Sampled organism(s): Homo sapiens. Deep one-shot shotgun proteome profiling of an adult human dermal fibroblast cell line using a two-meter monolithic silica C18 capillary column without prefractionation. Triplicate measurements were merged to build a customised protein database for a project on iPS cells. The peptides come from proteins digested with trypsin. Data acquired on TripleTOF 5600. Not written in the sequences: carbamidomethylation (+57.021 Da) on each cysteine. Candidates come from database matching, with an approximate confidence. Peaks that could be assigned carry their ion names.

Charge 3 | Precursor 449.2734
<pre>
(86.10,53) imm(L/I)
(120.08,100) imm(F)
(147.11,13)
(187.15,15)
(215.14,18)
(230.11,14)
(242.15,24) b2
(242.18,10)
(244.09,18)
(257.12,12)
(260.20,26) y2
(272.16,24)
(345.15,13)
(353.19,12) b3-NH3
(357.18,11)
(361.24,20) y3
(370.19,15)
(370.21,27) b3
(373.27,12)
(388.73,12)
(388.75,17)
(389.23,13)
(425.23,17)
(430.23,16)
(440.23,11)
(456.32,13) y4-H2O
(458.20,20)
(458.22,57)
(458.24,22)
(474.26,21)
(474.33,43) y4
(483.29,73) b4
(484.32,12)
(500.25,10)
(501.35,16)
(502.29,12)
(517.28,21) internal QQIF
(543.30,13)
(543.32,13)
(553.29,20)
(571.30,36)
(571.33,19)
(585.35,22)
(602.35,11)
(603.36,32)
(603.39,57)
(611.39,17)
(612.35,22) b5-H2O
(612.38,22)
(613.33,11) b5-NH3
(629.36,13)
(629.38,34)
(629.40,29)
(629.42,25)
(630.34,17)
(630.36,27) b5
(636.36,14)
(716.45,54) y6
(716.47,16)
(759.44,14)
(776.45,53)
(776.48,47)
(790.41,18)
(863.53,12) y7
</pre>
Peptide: LQQIFIELTLK [low, 50%]; or LQQLFIELTLK [low, 50%]
I/L variants: identical fragment masses.